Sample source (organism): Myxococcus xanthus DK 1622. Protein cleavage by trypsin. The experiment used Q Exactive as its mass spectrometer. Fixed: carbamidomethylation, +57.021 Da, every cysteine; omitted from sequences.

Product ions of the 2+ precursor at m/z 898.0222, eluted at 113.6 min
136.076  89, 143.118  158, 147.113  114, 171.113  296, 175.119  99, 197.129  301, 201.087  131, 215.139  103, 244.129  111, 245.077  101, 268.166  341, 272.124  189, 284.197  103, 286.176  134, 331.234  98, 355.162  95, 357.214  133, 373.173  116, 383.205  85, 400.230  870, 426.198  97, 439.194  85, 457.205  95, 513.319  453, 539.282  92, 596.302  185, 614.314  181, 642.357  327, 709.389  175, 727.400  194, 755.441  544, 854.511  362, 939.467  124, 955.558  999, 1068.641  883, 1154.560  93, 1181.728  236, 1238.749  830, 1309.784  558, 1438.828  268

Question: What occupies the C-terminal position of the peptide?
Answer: Arginine, written R.

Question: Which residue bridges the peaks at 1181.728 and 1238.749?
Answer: With a residue mass of 57.021, glycine (G) matches the gap of 57.021.

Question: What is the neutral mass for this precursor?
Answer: Result 1794.030 Da; calc: (m/z − 1.00728) × 2.

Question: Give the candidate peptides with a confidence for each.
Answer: LTAAEAGLLTVLELPAGR
Assignment confidence: 99%

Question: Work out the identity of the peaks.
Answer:
GL-CO internal: 143.118
GL internal: 171.113
y1: 175.119
b2-H2O: 197.129
AE internal: 201.087
b2: 215.139
TAA internal: 244.129
b3-H2O: 268.166
AAE internal: 272.124
GLL internal: 284.197
b3: 286.176
b4: 357.214
TAAE internal: 373.173
y4-NH3: 383.205
y4: 400.230
y5: 513.319
b6-H2O: 539.282
b7-H2O: 596.302
b7: 614.314
y6: 642.357
b8-H2O: 709.389
b8: 727.400
y7: 755.441
y8: 854.511
y9: 955.558
y10: 1068.641
y11: 1181.728
y12: 1238.749
y13: 1309.784
y14: 1438.828

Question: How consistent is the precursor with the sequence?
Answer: The error is +2.6 ppm, given a calculated m/z of 898.0198.

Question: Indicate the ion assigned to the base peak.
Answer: What appears at m/z 955.558 is y9, namely the last 9 residues (TVLELPAGR), charge 1+.

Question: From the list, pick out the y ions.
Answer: y1, y4, y5, y6, y7, y8, y9, y10, y11, y12, y13 and y14.

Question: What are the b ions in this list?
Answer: b2, b3, b4, b7 and b8.